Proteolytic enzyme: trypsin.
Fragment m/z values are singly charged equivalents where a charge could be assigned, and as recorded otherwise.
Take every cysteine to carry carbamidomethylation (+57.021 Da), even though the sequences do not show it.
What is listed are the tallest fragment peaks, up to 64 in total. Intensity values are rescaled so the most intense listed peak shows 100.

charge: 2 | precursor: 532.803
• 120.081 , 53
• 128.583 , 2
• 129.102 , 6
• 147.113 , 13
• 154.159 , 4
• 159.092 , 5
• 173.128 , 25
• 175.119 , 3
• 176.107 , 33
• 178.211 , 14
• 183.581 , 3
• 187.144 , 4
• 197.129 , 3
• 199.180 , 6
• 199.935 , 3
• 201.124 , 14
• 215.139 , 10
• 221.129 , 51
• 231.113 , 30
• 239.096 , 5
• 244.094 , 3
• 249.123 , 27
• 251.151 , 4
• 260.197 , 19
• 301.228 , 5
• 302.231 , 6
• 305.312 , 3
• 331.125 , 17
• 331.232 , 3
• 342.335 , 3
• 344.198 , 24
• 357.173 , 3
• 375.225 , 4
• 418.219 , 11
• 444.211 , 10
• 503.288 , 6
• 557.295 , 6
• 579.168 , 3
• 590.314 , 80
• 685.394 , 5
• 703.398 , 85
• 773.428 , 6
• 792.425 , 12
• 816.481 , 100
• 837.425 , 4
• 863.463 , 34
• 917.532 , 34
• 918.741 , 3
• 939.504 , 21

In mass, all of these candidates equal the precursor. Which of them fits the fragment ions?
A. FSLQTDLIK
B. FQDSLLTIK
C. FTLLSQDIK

C. Series b and y, matched ions: 3 for A, 3 for B and 9 for C.

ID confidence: 0.99
Marked peaks: immonium F (120.08), y1-H2O (129.10), y1 (147.11), internal LS-CO (173.13), internal TL-CO (187.14), internal TL-H2O (197.13), internal LS (201.12), internal TL (215.14), a2 (221.13), b2-H2O (231.11), internal QD (244.09), b2 (249.12), y2 (260.20), internal SQD (331.13), b3-H2O (344.20), y3 (375.23), internal LSQD (444.21), y4 (503.29), y5 (590.31), y6-H2O (685.39), y6 (703.40), y7 (816.48), y8 (917.53)